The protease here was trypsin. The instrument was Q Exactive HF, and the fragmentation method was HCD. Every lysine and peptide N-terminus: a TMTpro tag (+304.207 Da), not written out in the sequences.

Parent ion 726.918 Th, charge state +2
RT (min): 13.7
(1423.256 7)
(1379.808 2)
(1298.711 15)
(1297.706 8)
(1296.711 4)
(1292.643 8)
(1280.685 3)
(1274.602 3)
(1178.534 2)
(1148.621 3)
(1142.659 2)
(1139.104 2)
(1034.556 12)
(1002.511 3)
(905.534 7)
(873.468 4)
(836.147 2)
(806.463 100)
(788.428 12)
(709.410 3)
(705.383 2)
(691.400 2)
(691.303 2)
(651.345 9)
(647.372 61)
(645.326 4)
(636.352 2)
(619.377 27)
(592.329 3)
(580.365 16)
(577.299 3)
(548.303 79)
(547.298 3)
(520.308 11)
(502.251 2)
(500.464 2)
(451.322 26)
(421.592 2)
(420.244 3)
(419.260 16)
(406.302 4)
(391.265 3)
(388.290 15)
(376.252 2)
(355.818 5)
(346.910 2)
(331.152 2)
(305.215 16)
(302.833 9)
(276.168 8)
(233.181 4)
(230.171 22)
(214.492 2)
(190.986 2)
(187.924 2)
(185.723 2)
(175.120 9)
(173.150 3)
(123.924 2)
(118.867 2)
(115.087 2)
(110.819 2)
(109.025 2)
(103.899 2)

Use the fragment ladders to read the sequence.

The precursor at m/z 726.918 with charge 2+ has a neutral mass of 1451.821 Da.

y series read C-terminus first; origin at water plus a proton (19.018):
y1 451.322: +432.304 = K(+304.21)
y2 580.365: +129.043 = E
y3 709.410: +129.045 = E
y4 806.463: +97.053 = P
y5 905.534: +99.071 = V
Taking the last y ion from MH+ leaves 547.29 = perhaps D + Q, or E + N, or G + W, after taking off the terminal +304.21 (order unknown)

Beginning at a proton (1.007), read the b ions from the N-terminus:
b1 419.260: +418.253 = N with the terminal +304.21
b2 548.303: +129.043 = E
b3 647.372: +99.069 = V
b5 873.468: +226.096 = perhaps E + P (order unknown)
b6 1002.511: +129.043 = E
MH+ less water exceeds the last b ion by 432.31, corresponding to K(+304.21)

The match is the peptide NEVPEEK. Its calculated mass is 1451.812 Da.

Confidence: 99%
Peak assignments: 451.322 = y1; 580.365 = y2; 709.410 = y3; 806.463 = y4; 905.534 = y5; 419.260 = b1; 548.303 = b2; 647.372 = b3; 873.468 = b5; 1002.511 = b6; 691.400 = y3-H2O; 391.265 = a1; 520.308 = a2; 619.377 = a3; 305.215 = intact tag